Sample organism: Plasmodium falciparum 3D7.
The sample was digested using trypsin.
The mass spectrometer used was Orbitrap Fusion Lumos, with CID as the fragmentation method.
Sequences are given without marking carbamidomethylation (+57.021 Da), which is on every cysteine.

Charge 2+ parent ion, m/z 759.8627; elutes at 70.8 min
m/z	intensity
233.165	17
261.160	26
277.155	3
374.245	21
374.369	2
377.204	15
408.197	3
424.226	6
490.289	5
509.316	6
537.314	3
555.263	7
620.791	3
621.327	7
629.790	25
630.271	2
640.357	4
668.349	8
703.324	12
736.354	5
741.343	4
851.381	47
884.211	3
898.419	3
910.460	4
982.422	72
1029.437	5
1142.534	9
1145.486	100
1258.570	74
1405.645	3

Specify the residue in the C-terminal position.
Lysine (K).

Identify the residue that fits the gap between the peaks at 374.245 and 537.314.
It works out to 163.069, which fits tyrosine (Y) (residue mass 163.063).

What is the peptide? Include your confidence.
{"IFIYMDDMLTEK": "99%"}

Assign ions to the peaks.
a2 = 233.165 | b2 = 261.160 | IY internal = 277.155 | b3 = 374.245 | y3 = 377.204 | IYM internal = 408.197 | FIY internal = 424.226 | y4 = 490.289 | a4 = 509.316 | b4 = 537.314 | FIYM internal = 555.263 | y10-H2O++ = 620.791 | y5 = 621.327 | y10++ = 629.790 | a5 = 640.357 | b5 = 668.349 | y11++ = 703.324 | y6 = 736.354 | y7 = 851.381 | y8 = 982.422 | b8 = 1029.437 | b9 = 1142.534 | y9 = 1145.486 | y10 = 1258.570 | y11 = 1405.645

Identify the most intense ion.
The m/z 1145.486 peak is y9, meaning the last 9 residues (YMDDMLTEK), charge 1+.